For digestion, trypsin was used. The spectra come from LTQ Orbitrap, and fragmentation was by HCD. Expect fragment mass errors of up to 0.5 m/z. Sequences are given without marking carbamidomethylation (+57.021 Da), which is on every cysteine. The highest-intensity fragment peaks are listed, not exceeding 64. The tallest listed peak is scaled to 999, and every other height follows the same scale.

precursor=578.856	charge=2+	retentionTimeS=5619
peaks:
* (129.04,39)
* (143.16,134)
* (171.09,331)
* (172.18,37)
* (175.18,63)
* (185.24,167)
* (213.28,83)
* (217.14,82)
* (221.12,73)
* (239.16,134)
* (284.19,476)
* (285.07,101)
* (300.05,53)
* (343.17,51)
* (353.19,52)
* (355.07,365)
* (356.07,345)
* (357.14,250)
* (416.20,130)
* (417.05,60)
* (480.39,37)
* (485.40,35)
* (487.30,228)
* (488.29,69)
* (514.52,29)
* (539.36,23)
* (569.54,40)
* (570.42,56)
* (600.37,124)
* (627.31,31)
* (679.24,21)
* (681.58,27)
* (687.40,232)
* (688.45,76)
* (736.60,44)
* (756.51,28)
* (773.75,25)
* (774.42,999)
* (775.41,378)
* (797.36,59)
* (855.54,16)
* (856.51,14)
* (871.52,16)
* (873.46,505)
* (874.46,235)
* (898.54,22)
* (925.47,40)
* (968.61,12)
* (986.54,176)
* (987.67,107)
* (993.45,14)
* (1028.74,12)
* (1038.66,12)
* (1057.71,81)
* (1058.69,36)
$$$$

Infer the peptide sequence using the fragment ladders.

Precursor: m/z 578.856; charge: 2+; neutral mass: 1155.697 Da.

The y series is read from the C-terminus and starts from water plus a proton (19.018):
y1 175.18: +156.16 = R
y ion 416.20: +241.02 = a gap consistent with K/Q + L/I
y ion 487.30: +71.10 = A
y ion 600.37: +113.07 = L/I
y ion 687.40: +87.03 = S
y ion 774.42: +87.02 = S
y ion 873.46: +99.04 = V
y ion 986.54: +113.08 = L/I
y ion 1057.71: +71.17 = A
Delta mass, final y ion to intact peptide (MH+): 98.99 = V

b-ion ladder, read starting at the N-terminus, from a single proton (1.007):
b2 171.09: +170.08 = a gap consistent with A + V, or G + L/I
b3 284.19: +113.10 = L/I

These singly charged ions give only part of the sequence: VALVSSLA<241.02>R. L = Leu or Ile.

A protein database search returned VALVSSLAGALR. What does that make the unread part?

GAL weighs 241.143, for the gap of 241.02.
Calculated mass 1155.698 Da; observed 1155.697 Da.

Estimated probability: 99%
Peak annotations: 143.16 is a2, 171.09 is b2, 175.18 is y1, 284.19 is b3, 416.20 is y4, 487.30 is y5, 488.29 is y5 isotope, 539.36 is b6-H2O, 600.37 is y6, 687.40 is y7, 688.45 is y7 isotope, 756.51 is y8-H2O, 774.42 is y8, 775.41 is y8 isotope, 855.54 is y9-H2O, 873.46 is y9, 874.46 is y9 isotope, 968.61 is y10-H2O, 986.54 is y10, 987.67 is y10 isotope, 1057.71 is y11, 1058.69 is y11 isotope